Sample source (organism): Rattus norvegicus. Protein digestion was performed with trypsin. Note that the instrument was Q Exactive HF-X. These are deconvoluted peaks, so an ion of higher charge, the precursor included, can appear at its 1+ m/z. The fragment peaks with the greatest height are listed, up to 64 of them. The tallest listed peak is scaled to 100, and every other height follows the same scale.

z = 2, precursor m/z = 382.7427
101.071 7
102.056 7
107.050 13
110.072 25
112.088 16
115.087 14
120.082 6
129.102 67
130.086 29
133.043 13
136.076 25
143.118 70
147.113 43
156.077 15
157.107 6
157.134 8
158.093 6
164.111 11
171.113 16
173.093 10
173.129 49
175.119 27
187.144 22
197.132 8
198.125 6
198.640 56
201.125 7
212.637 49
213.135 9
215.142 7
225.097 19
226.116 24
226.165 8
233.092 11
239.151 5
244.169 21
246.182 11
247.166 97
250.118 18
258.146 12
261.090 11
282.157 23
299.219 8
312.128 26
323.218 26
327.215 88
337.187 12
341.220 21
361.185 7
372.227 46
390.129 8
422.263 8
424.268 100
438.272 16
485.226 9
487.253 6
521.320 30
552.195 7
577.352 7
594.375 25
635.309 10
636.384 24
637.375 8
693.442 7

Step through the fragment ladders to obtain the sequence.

Precursor m/z = 382.7427, charge = 2+, neutral mass = 763.471 Da.

The y series is read from the C-terminus and starts from water plus a proton (19.018):
y1 147.113: +128.095 = K
y2 244.169: +97.056 = P
y3 341.220: +97.051 = P
y4 438.272: +97.052 = P
y5 594.375: +156.103 = R
y6 693.442: +99.067 = V
Between the last y ion and the whole peptide (MH+): 71.04 = A

b-ion series, N-terminus onward, starting at 1.007 (a proton):
b2 171.113: +170.106 = perhaps A + V, or G + L/I (order unknown)
b3 327.215: +156.102 = R
b4 424.268: +97.053 = P
b5 521.320: +97.052 = P
Gap from the last b ion to MH+ - H2O: 225.15 = perhaps K + P (order unknown)

The peptide AVRPPPK is the match, with a theoretical mass of 763.470 Da.

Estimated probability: 99%
Fragment assignments: 112.088 immonium R-NH3 | 129.102 y1-H2O | 130.086 y1-NH3 | 143.118 a2 | 147.113 y1 | 171.113 b2 | 212.637 b4++ | 213.135 b4++ isotope | 244.169 y2 | 299.219 a3 | 327.215 b3 | 341.220 y3 | 424.268 b4 | 438.272 y4 | 521.320 b5 | 577.352 y5-NH3 | 594.375 y5 | 693.442 y6